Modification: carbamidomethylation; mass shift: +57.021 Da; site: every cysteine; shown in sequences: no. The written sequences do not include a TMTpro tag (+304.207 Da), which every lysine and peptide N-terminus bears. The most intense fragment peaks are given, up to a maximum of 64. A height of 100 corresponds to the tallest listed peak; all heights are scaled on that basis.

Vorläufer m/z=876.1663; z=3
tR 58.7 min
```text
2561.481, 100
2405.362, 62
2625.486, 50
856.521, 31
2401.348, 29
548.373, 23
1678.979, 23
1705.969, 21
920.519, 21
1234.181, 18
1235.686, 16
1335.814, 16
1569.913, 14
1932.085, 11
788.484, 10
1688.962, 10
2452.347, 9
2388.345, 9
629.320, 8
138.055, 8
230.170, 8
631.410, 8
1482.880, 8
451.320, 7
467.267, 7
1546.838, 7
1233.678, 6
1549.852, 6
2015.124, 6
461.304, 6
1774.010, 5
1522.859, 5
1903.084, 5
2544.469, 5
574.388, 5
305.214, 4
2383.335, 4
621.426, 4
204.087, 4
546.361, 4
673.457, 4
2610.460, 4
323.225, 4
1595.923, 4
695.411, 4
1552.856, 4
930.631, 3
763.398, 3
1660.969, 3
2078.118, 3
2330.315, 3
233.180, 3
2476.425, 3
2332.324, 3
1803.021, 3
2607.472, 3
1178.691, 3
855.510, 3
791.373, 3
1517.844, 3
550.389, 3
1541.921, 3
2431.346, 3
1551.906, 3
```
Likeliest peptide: GVIVDKDFSHPQM[Oxidation]PK (confidence 99%)
Mods: oxidation on M13
Theoretical neutral mass: 2625.4770 Da
Precursor error: +0.0 ppm
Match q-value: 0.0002
Measured neutral mass: 2625.477 Da
Order taken from the database: G1-V2, K6-D7, P11-Q12
Identified fragments:
y1 +K	451.32
y2 +P	548.37
y3 +M[Oxidation]	695.41
y5 +PQ	920.52
b2 +GV	461.30
b3 +I	574.39
b4 +V	673.46
b5 +D	788.48
b7 +KD	1335.81
b8 +F	1482.88
b9 +S	1569.91
b12 +HPQ	1932.09
y3-CH4SO	631.41
y5-CH4SO	856.52
b9-H2O	1551.91
b10-H2O	1688.96
b13-CH4SO	2015.12
a9	1541.92
whole tag	305.21

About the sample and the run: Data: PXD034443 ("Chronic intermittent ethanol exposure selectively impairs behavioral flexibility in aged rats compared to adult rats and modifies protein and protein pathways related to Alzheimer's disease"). Sample from Rattus norvegicus. Recorded for this sample: material: hippocampus; time: young adult (8 weeks old at start); tmt mix: ethanol gavage and water gavage rats; fraction: 9. The peptides result from digestion with trypsin. Mass spectrometer used: Q Exactive HF.